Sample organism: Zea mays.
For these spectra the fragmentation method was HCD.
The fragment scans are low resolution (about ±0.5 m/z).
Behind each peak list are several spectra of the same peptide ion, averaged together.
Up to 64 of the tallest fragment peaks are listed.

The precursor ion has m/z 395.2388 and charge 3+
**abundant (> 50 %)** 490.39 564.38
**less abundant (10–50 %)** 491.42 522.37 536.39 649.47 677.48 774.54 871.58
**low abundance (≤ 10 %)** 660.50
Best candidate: RRPGGGITTLR (prob. 0.90)
Mods: none | Source protein: Phosphoenolpyruvate carboxylase 1 (PEP1, P04711) | Organism: Zea mays
Peak assignments:
y4: 490.39
y4 13C: 491.42
y9: 871.58
b7-NH3: 677.48
y8: 774.54
y6: 660.50